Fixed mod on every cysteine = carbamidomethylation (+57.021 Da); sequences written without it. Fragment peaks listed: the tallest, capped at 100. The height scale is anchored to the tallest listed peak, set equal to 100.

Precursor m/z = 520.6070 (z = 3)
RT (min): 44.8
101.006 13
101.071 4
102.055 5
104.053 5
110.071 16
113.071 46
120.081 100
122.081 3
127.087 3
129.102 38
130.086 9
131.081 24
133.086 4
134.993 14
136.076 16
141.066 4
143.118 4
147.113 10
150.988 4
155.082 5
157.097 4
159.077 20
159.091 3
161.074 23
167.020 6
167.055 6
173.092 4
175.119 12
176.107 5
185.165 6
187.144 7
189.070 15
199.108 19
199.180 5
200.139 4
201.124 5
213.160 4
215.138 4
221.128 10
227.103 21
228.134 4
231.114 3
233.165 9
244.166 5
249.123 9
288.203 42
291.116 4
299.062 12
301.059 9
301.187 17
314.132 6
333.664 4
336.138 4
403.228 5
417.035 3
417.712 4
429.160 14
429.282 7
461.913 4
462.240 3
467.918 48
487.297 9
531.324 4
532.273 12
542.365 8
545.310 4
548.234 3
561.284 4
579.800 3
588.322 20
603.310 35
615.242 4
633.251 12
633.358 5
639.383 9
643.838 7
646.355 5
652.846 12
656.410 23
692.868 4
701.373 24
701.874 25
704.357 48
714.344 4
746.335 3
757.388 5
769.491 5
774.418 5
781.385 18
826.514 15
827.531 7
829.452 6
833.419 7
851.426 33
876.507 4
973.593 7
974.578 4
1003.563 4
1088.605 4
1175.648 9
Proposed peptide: ASPESDFGINLKGPK (high, 99%)
Elemental formula: C69H110N18O23 | Calculated mass: 1558.7991 Da | Precursor error: +0.0 ppm | Share of listed intensity explained: 44% | Cleavages seen: 13 of 14 | Protein match: Neuroblast differentiation-associated protein AHNAK (AHNAK, Q09666) | Location: 5551-5565 | Observed mass: 1558.799 Da | Order not fixed by the main ion series: A1-S2
Explained peaks:
102.055: E immonium
120.081: F immonium
129.102: y1-H2O+
130.086: y1-NH3+
131.081: a2+
141.066: b2-H2O+
147.113: y1+
159.077: b2+
228.134: a3+
244.166: y2+
301.187: y3+
314.132: int(SPE)
429.160: int(PESD)
429.282: y4+
467.918: y13+++
487.297: y9++
542.365: y5+
588.322: y11++
633.251: int(PESDFG)
639.383: y6-NH3+
643.838: y12-H2O++
652.846: y12++
656.410: y6+
701.373: y13++
701.874: y13++ iso1
769.491: y7+
826.514: y8+
973.593: y9+
1088.605: y10+
1175.648: y11+

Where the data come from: The sample was prepared from Homo sapiens. Fragmentation method: HCD.